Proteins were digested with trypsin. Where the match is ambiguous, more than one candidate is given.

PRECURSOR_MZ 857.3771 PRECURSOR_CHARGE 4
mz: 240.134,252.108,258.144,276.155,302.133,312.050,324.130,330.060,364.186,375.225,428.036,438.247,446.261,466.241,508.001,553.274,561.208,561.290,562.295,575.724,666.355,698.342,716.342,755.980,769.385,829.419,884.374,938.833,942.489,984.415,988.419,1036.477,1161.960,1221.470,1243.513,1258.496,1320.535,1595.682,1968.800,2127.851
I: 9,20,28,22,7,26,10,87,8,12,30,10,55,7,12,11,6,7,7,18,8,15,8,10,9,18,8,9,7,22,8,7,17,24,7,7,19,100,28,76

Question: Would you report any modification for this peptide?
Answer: Yep: carbamidomethylation on C12 and carbamidomethylation on C17.

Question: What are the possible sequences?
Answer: LTNHSLYLYGHC(+57.02)AEGDC(+57.02)REDEHAHDAVEK (99%)

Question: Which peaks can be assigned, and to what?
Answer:
  252.108 int. NH
  258.144 y(2)-H2O+
  276.155 y(2)+
  324.130 int. AHD
  364.186 int. SLY
  375.225 y(3)+
  438.247 a(4)+
  446.261 y(4)+
  466.241 b(4)+
  553.274 b(5)+
  561.208 int. DC(+57.02)RE
  561.290 y(5)+
  666.355 b(6)+
  698.342 y(6)+
  769.385 y(7)+
  829.419 b(7)+
  884.374 y(15)++
  942.489 b(8)+
  984.415 y(17)++
  1320.535 b(22)-H2O++
  1595.682 y(13)+
  2127.851 y(18)+